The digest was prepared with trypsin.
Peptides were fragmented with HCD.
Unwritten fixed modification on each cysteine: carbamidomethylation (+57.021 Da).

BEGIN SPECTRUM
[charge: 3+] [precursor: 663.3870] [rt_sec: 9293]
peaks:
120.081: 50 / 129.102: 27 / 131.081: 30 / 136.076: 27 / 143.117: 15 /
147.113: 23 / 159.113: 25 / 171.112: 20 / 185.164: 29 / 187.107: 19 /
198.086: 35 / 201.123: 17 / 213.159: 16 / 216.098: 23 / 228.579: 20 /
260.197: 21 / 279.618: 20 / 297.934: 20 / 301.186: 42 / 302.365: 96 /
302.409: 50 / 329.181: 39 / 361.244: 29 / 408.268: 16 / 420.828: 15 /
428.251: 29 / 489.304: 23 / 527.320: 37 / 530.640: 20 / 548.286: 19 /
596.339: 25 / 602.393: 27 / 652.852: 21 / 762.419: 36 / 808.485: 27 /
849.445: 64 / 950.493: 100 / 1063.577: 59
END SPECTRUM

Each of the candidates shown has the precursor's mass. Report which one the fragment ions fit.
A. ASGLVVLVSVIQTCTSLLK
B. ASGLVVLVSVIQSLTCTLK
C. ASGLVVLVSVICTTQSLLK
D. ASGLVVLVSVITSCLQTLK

Choice D, ASGLVVLVSVITSCLQTLK. Tally of matched b and y ions: 8 for A, 9 for B, 8 for C and 13 for D.

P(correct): 99%
Peak assignments:
y1-H2O 129.10
a2 131.08
int GL-CO 143.12
y1 147.11
int VS-CO 159.11
int GL 171.11
int LV-CO 185.16
int VS 187.11
b3-H2O 198.09
int LV 213.16
b3 216.10
y2 260.20
a4 301.19
b4 329.18
y3 361.24
b5 428.25
y4 489.30
b6 527.32
y5 602.39
y6 762.42
b9-H2O 808.49
y7 849.45
y8 950.49
y9 1063.58